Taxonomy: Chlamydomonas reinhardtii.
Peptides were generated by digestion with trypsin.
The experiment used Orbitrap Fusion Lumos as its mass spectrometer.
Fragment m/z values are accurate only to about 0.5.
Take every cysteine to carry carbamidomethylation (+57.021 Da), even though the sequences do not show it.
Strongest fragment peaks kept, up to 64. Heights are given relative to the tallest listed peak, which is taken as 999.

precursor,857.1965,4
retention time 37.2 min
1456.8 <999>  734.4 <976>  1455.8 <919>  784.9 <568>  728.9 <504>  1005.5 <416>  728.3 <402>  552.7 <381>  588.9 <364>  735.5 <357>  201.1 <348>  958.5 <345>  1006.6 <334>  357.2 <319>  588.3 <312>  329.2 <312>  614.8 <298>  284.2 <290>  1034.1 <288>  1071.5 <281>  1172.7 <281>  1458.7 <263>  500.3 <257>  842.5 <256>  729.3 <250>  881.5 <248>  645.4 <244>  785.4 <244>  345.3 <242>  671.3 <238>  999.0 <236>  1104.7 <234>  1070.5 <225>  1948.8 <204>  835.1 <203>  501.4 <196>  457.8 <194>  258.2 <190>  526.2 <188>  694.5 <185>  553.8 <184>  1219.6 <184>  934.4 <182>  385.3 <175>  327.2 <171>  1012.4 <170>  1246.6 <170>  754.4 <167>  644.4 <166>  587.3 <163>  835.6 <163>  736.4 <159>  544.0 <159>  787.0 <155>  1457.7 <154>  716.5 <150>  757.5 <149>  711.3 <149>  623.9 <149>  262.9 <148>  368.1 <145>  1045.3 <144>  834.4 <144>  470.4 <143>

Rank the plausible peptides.
LDTGADVVAYVAALAAGAEVLPADTLSHPHPEVR (firm, 99%)

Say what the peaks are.
a2+ at 201.1; y3-H2O+ at 385.3; y4+ at 500.3; b12++ at 588.3; y11++ or a7+ at 644.4; y13++ at 728.3; y6+ at 734.4; y6+ 13C at 735.5; b8-NH3+ at 754.4; y14++ at 784.9; y15++ at 834.4; b9+ at 842.5; y17++ at 934.4; y8+ at 958.5; y19++ at 999.0; b10+ at 1005.5; b10+ 13C at 1006.6; y20++ at 1034.1; b23++ at 1070.5; y9+ at 1071.5; b11+ at 1104.7; y10+ at 1172.7; b13+ at 1246.6; y13+ at 1455.8; y13+ 13C at 1456.8

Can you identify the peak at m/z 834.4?
m/z: 834.4 | Ion: y15++ | Description: the last 15 residues (VLPADTLSHPHPEVR), charge 2+

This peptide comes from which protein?
SAP domain-containing protein (CHLRE_15g635650v5, A0A0M5MUP5), residues 2334 to 2367.

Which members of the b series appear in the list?
b9, b10, b11, b12, b13 and b23.

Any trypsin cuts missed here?
None.